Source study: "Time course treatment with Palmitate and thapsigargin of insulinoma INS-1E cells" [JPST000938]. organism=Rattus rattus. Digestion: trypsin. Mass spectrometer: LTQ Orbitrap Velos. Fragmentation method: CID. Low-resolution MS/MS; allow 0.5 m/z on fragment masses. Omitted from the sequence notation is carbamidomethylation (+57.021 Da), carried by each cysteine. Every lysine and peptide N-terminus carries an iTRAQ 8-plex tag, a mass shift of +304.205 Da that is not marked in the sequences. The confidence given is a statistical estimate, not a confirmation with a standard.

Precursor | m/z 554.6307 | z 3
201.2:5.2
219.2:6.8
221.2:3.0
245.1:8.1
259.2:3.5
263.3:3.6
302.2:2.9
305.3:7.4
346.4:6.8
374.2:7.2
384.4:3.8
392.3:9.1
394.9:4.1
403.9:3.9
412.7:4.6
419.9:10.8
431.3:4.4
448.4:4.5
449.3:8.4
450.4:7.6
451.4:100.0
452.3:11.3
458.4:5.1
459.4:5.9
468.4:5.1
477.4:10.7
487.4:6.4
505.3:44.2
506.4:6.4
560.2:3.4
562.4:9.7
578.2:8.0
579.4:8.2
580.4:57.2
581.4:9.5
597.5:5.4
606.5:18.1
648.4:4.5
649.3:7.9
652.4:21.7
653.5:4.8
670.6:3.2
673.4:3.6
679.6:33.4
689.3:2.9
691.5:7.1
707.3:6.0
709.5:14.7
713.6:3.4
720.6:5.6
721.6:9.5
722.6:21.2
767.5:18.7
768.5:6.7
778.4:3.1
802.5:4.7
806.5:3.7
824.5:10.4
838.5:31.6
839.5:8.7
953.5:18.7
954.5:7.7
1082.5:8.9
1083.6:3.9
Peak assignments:
ion	m/z
y1	451.4
y2	580.4
y3	709.5
y4	824.5
y4²⁺	412.7
y5²⁺	448.4
y7²⁺	579.4
b1	392.3
b2	505.3
b3	652.4
b4	767.5
b4²⁺	384.4
b5	838.5
b5²⁺	419.9
b6	953.5
b7	1082.5
b8²⁺	606.5
y2-H2O	562.4
y3-H2O	691.5
y4-H2O	806.5
b2-H2O	487.4
a2 or b6²⁺	477.4
y1 M+1	452.3
b2 M+1	506.4
y2 M+1	581.4
b3 M+1	653.5
b4 M+1	768.5
b5 M+1	839.5
b6 M+1	954.5
b7 M+1	1083.6
Possible sequences:
1. SIFDADEEK	99%
Monoisotopic mass: 1660.8769 Da
Explained intensity: 68%
Observed mass: 1660.870 Da
Order not fixed by the main ion series: none